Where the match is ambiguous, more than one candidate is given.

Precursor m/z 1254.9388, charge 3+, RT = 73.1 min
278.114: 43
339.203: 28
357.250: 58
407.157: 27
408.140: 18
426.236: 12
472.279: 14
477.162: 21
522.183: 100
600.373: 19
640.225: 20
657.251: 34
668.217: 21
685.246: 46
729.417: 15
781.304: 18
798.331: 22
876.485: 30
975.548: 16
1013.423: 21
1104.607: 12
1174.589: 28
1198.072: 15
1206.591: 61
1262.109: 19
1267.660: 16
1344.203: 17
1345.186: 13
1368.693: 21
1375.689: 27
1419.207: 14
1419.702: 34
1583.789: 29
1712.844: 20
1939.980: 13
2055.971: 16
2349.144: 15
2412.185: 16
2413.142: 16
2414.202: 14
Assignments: y3 357.250 | y4 472.279 | y5 600.373 | y6 729.417 | y7 876.485 | y8 975.548 | y9 1104.607 | y10 1267.660 | y11 1368.693 | y13 1583.789 | y14 1712.844 | y16 1939.980 | y20 2412.185 | y20++ 1206.591 | y23++ 1375.689 | y24++ 1419.207 | b2 278.114 | b3 407.157 | b4 522.183 | b5 685.246 | b6 798.331 | b8 1013.423 | y20-CH4SO++ 1174.589 | y20-NH3++ 1198.072 | y21-NH3++ 1262.109 | a5 657.251 | internal PLQ 339.203 | internal YED 408.140 | internal LQSP 426.236 | y24++ iso1 1419.702
Rank 1: [Carbamidomethyl]-GYEDYLQSPLQPLM[Oxidation]DNLESQTYEVFEKDPIK
Est. probability: 70%

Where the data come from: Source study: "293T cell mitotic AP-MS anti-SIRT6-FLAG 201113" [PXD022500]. The origin of the sample is Homo sapiens. Experimental condition: strain: HEK293T; material: cells; treatment: paclitaxel (mitotic arrest); time: mitosis; medium: DMEM with 10% fetal bovine serum; extract: anti-FLAG immunoprecipitation, in-gel digest. Protease: trypsin. Instrument: Q Exactive HF; fragmentation: HCD.